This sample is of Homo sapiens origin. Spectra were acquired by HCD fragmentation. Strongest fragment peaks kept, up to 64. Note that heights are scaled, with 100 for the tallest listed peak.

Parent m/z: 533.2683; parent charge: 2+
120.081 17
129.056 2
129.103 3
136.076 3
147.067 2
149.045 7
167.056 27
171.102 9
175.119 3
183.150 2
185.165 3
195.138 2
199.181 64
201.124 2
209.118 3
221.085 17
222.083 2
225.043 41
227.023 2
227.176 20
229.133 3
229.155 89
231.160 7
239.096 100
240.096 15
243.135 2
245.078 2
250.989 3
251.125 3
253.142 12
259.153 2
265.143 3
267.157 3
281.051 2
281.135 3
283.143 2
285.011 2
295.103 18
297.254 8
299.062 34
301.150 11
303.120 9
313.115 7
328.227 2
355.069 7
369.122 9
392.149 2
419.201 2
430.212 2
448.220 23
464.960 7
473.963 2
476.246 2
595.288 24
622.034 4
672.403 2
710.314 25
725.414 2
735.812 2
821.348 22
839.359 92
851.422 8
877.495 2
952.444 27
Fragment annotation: {"175.119": "y1 +R", "448.220": "y3 +WS", "595.288": "y4 +F", "710.314": "y5 +D", "839.359": "y6 +Q(+0.98)", "952.444": "y7 +L", "227.176": "b2 +LL", "430.212": "y3-H2O", "821.348": "y6-H2O", "199.181": "a2", "328.227": "a3", "120.081": "immonium F"}
Rank 1: LLQ(+0.98)DFWSR
Match probability: 0.90
Molecular formula: C50H72N12O14; Share of listed intensity explained: 38%; Neutral mass: 1064.522 Da